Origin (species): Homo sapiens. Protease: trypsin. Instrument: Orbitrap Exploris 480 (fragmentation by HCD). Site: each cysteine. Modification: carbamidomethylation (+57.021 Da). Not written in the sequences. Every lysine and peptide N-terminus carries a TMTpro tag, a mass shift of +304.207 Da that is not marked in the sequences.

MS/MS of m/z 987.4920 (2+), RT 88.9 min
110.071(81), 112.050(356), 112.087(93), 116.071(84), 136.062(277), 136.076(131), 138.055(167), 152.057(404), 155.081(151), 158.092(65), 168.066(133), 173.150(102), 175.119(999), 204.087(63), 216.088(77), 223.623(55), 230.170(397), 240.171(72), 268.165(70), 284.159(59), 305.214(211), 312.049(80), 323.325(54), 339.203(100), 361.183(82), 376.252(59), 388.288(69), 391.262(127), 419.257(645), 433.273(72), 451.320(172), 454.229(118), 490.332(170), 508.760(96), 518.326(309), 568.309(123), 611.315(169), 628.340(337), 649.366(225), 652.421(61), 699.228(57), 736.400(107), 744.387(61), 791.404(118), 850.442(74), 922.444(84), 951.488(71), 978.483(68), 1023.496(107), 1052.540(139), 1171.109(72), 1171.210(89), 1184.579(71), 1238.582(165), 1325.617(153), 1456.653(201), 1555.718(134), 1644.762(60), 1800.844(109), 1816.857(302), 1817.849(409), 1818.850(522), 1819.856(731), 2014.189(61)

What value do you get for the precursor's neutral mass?
1972.969 Da, obtained as 2 × (m/z − 1.00728).

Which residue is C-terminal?
Arginine (R)

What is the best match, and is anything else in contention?
NVMSGGTTMYPGIADR 99%

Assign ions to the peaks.
imm. R-NH3	112.087
imm. Y	136.076
int. PG	155.081
y1-NH3	158.092
y1	175.119
int. PGI	268.165
whole tag	305.214
int. PGIA	339.203
y3	361.183
a1	391.262
b1	419.257
int. PGIAD	454.229
a2	490.332
b2	518.326
y6-NH3	611.315
y6	628.340
b3	649.366
b4	736.400
y7	791.404
b6	850.442
y8	922.444
b7	951.488
precursor-H2O^2+	978.483
y9	1023.496
b8	1052.540
y12	1238.582
y13	1325.617
y14	1456.653
y15	1555.718

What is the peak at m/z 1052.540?
Ion b8 is the peak at m/z 1052.540: the first 8 residues (NVMSGGTT), charge 1+.

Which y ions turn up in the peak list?
y1, y3, y6, y7, y8, y9, y12, y13, y14 and y15.